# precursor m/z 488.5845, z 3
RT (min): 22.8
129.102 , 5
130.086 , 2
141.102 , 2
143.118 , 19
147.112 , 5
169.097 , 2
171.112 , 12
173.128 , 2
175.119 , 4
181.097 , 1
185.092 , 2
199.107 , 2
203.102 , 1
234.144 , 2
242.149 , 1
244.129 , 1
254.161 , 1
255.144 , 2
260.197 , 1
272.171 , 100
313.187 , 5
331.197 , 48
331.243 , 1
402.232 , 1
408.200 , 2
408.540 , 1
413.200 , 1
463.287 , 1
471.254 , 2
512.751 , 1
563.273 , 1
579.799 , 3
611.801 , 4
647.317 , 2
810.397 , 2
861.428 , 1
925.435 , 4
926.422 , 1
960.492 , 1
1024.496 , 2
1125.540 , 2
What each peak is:
* 129.102 = y1-H2O
* 130.086 = y1-NH3
* 143.118 = a2
* 147.112 = y1
* 171.112 = b2
* 242.149 = b3
* 408.200 = y11 3+
* 413.200 = internal PTVD
* 463.287 = y4
* 512.751 = y9 2+
* 563.273 = y10 2+
* 579.799 = y11-CH4SO 2+
* 611.801 = y11 2+
* 647.317 = y12 2+
* 810.397 = y7
* 861.428 = y8-CH4SO
* 925.435 = y8
* 960.492 = y9-CH4SO
* 1024.496 = y9
* 1125.540 = y10
Shortlist: {"GIAPTVDAM[Oxidation]ESTKK": "confident, 99%"}
Modifications: oxidation on M9; Monoisotopic mass: 1462.7337 Da; Mass error: -1.4 ppm; Explained intensity: 28%; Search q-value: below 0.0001; Precursor neutral mass: 1462.732 Da; Order not fixed by the main ion series: G1-I2, A8-E10, S11-K13

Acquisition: Sample source (organism): Maribacter sp. MAR_2009_72. The proteins were cleaved with trypsin. Instrument: Q Exactive HF; fragmentation: HCD.